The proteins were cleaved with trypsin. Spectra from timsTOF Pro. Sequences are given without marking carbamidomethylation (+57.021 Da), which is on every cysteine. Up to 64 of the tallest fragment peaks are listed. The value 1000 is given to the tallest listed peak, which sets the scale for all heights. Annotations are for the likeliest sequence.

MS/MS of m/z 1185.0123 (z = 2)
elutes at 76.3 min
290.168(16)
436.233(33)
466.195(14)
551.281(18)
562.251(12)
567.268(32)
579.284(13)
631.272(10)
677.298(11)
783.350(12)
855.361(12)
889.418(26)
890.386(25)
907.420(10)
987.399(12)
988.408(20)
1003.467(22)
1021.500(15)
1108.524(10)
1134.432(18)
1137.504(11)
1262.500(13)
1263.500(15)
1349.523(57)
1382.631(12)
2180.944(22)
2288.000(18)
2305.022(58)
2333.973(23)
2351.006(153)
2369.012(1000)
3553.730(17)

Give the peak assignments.
436.233 = y4, 466.195 = b4, 551.281 = a5, 562.251 = b5-NH3, 567.268 = y5, 579.284 = b5, 783.350 = y7, 889.418 = b8-H2O, 890.386 = b8-NH3, 907.420 = b8, 987.399 = y9, 1003.467 = b9-NH3, 1134.432 = y10, 1262.500 = y11, 1263.500 = y11 M+1, 1349.523 = y12, 1382.631 = b12, 2180.944 = y19

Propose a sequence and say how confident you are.
1. TSYNLNDVLSQM[Oxidation]GM[Oxidation]TDMFGGR, very high, 99%

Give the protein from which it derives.
Thyroxine-binding globulin (LOC116065880, A0A8C9YIC8, Sander lucioperca), residues 319 to 339 (not unique: other genes encoding it, 1).